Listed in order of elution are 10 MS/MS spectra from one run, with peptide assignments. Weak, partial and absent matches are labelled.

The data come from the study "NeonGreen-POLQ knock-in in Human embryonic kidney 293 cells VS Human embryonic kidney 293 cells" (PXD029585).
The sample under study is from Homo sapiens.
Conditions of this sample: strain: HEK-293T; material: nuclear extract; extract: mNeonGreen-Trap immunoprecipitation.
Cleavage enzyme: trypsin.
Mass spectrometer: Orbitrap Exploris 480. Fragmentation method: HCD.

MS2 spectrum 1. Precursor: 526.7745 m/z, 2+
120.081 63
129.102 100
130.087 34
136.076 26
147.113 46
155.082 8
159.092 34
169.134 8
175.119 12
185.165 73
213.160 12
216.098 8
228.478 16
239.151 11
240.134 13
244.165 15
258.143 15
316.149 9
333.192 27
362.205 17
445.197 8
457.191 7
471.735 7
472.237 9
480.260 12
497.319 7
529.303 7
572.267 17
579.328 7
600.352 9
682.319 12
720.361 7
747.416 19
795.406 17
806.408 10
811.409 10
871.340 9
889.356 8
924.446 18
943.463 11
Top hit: KETDVFWK (confidence 0.99)
Theoretical neutral mass: 1051.5338 Da; Intensity explained: 54%; Protein's organism: Homo sapiens; Measured neutral mass: 1051.534 Da
Ions assigned:
147.113	y1
333.192	y2
480.260	y3
579.328	y4
795.406	y6
924.446	y7
258.143	b2
720.361	b6
129.102	y1-18
130.087	y1-17
240.134	b2-18
457.191	b4-17
316.149	internal TDV
120.081	imm(F)
159.092	imm(W)

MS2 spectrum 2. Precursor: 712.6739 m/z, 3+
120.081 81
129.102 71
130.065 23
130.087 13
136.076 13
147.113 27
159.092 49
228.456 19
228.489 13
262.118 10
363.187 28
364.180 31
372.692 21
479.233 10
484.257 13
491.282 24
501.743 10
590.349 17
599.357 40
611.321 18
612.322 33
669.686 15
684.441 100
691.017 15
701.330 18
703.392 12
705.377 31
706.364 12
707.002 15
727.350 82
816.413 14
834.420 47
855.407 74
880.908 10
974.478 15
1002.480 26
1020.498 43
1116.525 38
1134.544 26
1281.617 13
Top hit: GGVRGGQDQFNWEDVKTDK (confidence 0.99)
Theoretical neutral mass: 2135.0032 Da; Intensity explained: 71%; Protein's organism: Homo sapiens; Measured neutral mass: 2135.000 Da
Ions assigned:
147.113	y1
363.187	y3
491.282	y4
590.349	y5
705.377	y6
834.420	y7
1020.498	y8
1134.544	y9
1281.617	y10
484.257	b6
612.322	b7
727.350	b8
364.180	b8^2+
855.407	b9
1002.480	b10
501.743	b10^2+
1116.525	b11
129.102	y1-18
130.087	y1-17
816.413	y7-18
974.478	a10
707.002	precursor-17^3+
262.118	internal FN
120.081	imm(F)
159.092	imm(W)

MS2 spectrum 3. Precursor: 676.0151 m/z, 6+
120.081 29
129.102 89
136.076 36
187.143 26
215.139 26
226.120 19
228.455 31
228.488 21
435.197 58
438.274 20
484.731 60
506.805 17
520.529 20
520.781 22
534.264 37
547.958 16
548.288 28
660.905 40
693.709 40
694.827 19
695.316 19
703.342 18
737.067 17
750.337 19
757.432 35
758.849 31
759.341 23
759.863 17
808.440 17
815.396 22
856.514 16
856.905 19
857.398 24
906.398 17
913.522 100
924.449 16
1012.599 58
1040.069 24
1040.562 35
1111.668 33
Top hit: KMQQENM[Oxidation]KPQEQLTLEPYERDHAVVVGVYRPPPK (confidence 0.60) or KM[Oxidation]QQENMKPQEQLTLEPYERDHAVVVGVYRPPPK (confidence 0.25)
The peaks do not settle the modification site.
Protein's organism: Homo sapiens; Measured neutral mass: 4050.047 Da
Ions assigned under the best match:
438.274	y4
757.432	y6
856.514	y7
913.522	y8
1012.599	y9
506.805	y9^2+
1111.668	y10
1040.069	y18^2+
693.709	y18^3+
759.341	b6
906.398	b7
694.827	b11^2+
758.849	b12^2+
815.396	b13^2+
129.102	y1-18
750.337	b12-17^2+
856.905	b14-18^2+
857.398	b14-17^2+
187.143	internal LT-28
215.139	internal LT
226.120	internal PQ
136.076	imm(Y)

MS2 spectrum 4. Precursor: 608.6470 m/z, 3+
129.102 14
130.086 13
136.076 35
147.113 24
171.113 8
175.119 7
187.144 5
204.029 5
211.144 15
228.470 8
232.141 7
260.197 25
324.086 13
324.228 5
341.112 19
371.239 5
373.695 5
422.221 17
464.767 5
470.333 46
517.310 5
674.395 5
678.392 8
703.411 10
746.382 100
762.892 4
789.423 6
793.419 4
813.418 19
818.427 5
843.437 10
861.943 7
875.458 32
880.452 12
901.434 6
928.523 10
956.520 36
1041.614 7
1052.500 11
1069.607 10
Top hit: TPTYREPVSDYQVLR (confidence 0.99)
Theoretical neutral mass: 1822.9214 Da; Intensity explained: 18%; Protein's organism: Homo sapiens; Measured neutral mass: 1822.919 Da
Ions assigned:
175.119	y1
678.392	y5
793.419	y6
880.452	y7
762.892	y12^2+
813.418	y13^2+
861.943	y14^2+
171.113	a2
136.076	imm(Y)

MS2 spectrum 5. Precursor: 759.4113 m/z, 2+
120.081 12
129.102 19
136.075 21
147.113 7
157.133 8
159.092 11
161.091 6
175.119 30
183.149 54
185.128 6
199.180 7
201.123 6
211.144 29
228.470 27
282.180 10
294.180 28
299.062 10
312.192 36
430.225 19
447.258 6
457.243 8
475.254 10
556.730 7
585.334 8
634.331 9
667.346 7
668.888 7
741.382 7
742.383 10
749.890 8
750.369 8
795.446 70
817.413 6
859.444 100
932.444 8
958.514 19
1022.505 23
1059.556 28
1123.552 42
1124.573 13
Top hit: LAPITYPQGLAM[Oxidation]AR (confidence 0.99)
Theoretical neutral mass: 1516.8072 Da; Intensity explained: 62%; Protein's organism: Homo sapiens; Measured neutral mass: 1516.808 Da
Ions assigned:
175.119	y1
634.331	y6
859.444	y8
430.225	y8^2+
1022.505	y9
1123.552	y10
667.346	y12^2+
185.128	b2
282.180	b3
795.446	y8-64
958.514	y9-64
1059.556	y10-64
157.133	a2
294.180	internal PIT-18
312.192	internal PIT
475.254	internal PITY
136.075	imm(Y)

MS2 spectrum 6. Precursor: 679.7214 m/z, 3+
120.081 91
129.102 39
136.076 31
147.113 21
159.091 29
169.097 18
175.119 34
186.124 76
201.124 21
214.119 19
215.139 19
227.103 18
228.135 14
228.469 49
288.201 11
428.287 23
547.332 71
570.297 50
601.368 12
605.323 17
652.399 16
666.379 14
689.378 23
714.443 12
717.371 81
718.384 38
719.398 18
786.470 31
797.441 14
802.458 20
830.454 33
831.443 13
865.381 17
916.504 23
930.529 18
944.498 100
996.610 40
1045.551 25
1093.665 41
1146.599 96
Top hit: RSSPAAFINPPIGTVTPALK (confidence 0.90)
Theoretical neutral mass: 2036.1419 Da; Intensity explained: 55%; Protein's organism: Homo sapiens; Measured neutral mass: 2036.142 Da
Ions assigned:
147.113	y1
428.287	y4
786.470	y8
996.610	y10
1093.665	y11
547.332	y11^2+
570.297	b6
717.371	b7
830.454	b8
944.498	b9
129.102	y1-18
689.378	a7
802.458	a8
916.504	a9
169.097	internal PA
201.124	internal TV
228.135	internal IN
120.081	imm(F)
Probable co-eluting peptide: NVTDTDILALER [z=2] - y1 175.119, b2 214.119, y5 601.368, y8 930.529, y9 1045.551, y10 1146.599

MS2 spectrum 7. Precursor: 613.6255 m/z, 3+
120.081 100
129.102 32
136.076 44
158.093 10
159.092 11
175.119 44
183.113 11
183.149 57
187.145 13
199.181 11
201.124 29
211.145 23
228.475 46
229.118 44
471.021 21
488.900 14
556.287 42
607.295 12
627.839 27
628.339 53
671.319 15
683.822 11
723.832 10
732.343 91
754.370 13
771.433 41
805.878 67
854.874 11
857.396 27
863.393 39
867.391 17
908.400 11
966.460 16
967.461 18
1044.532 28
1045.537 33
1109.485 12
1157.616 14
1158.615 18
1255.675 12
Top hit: IDFPTRHDWDSFFR (confidence 0.99)
Theoretical neutral mass: 1837.8536 Da; Intensity explained: 50%; Protein's organism: Homo sapiens; Measured neutral mass: 1837.855 Da
Ions assigned:
175.119	y1
556.287	y4
671.319	y5
857.396	y6
1109.485	y8
683.822	y10^2+
732.343	y11^2+
805.878	y12^2+
863.393	y13^2+
229.118	b2
158.093	y1-17
723.832	y11-17^2+
854.874	y13-17^2+
201.124	a2
607.295	internal PTRHD
120.081	imm(F)
159.092	imm(W)

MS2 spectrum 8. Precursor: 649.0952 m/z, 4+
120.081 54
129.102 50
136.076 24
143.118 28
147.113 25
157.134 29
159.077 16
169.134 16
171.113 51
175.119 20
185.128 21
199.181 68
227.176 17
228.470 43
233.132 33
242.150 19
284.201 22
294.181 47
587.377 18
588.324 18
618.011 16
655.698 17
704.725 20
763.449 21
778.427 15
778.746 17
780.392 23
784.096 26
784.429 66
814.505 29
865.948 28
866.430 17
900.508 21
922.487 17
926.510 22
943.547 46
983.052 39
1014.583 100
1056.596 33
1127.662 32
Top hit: M[Oxidation]LQIQPEKDIIVEFIKNEDFK (confidence 0.60) or anything else (confidence 0.40)
Measured neutral mass: 2592.352 Da
Ions assigned:
147.113	y1
294.181	y2
780.392	y6
778.427	y19^3+
129.102	y1-18
233.132	a2
120.081	imm(F)
Probable co-eluting peptide: VAIAENLLDVIK [z=2] - b2 171.113, y5 587.377, y7 814.505, y8 943.547, y9 1014.583, y10 1127.662

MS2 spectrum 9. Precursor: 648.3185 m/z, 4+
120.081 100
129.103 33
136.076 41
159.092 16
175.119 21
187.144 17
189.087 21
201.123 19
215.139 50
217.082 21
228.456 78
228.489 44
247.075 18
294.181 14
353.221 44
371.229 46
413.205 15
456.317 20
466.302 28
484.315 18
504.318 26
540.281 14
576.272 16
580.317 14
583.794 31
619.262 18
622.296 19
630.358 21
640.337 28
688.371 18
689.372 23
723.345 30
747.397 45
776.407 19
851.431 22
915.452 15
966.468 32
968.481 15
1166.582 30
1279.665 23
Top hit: TDITYPAGFMDVISIDKTGENFR (confidence 0.90)
Theoretical neutral mass: 2589.2421 Da; Intensity explained: 51%; Protein's organism: Homo sapiens; Measured neutral mass: 2589.245 Da
Ions assigned:
175.119	y1
622.296	y5
723.345	y6
851.431	y7
540.281	y9^2+
1166.582	y10
583.794	y10^2+
1279.665	y11
640.337	y11^2+
217.082	b2
966.468	b9
413.205	b4-18
576.272	b5-18
189.087	a2
187.144	internal IT-28
201.123	internal IS
215.139	internal IT
247.075	internal MD
120.081	imm(F)
136.076	imm(Y)

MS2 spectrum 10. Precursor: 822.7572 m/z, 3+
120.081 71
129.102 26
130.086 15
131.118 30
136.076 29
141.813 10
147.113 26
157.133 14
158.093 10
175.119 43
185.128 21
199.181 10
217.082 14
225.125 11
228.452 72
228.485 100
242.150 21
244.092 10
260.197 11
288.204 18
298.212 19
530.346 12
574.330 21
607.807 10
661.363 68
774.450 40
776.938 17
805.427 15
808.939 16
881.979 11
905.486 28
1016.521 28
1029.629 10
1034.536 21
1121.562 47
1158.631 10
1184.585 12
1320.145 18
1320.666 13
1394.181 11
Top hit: LAILAEQYDQSISEMLSSQALR (confidence 0.90)
Theoretical neutral mass: 2465.2472 Da; Intensity explained: 43%; Protein's organism: Homo sapiens; Measured neutral mass: 2465.250 Da
Ions assigned:
175.119	y1
288.204	y2
574.330	y5
661.363	y6
774.450	y7
905.486	y8
1034.536	y9
1121.562	y10
185.128	b2
298.212	b3
158.093	y1-17
1016.521	y9-18
157.133	a2
217.082	internal SE
244.092	internal DQ
136.076	imm(Y)